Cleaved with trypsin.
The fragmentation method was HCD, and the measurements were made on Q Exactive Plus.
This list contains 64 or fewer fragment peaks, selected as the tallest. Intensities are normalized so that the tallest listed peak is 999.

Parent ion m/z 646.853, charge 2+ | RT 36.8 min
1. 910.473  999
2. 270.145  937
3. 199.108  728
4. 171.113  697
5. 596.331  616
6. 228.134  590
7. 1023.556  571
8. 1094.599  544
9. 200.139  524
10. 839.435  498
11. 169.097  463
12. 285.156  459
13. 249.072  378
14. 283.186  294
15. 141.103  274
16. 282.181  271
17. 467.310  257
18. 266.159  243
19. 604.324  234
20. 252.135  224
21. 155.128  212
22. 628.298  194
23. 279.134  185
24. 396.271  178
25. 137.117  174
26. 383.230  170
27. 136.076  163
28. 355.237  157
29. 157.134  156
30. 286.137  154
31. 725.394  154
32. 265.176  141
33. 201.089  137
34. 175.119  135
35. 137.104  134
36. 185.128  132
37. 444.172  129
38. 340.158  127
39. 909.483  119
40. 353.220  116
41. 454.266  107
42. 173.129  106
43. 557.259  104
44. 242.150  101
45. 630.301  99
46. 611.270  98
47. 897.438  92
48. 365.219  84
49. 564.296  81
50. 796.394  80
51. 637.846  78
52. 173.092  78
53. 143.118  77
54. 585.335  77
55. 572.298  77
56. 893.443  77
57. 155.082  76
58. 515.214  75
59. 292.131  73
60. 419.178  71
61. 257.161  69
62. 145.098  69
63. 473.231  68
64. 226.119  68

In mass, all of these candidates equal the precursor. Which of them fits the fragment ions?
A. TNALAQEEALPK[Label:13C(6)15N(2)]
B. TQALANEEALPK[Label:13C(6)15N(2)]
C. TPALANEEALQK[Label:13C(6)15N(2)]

Candidate C, TPALANEEALQK[Label:13C(6)15N(2)]. Match counts for b and y ions: 2 for A, 2 for B and 15 for C.

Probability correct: 0.99
Explained peaks: 137.117 (y1-18) | 141.103 (int PA-28) | 155.128 (y1) | 157.134 (int AL-28) | 169.097 (int PA) | 171.113 (a2) | 173.092 (int EA-28) | 185.128 (int AL) | 199.108 (b2) | 201.089 (int EA) | 242.150 (a3) | 252.135 (b3-18) | 265.176 (y2-18) | 266.159 (y2-17) | 270.145 (b3) | 282.181 (int PAL) | 283.186 (y2) | 353.220 (int PALA) | 355.237 (a4) | 365.219 (b4-18) | 383.230 (b4) | 396.271 (y3) | 444.172 (int ANEE) | 454.266 (b5) | 467.310 (y4) | 596.331 (y11^2+) | 637.846 (precursor-18^2+) | 725.394 (y6) | 839.435 (y7) | 893.443 (y8-17) | 897.438 (b9) | 910.473 (y8) | 1023.556 (y9) | 1094.599 (y10)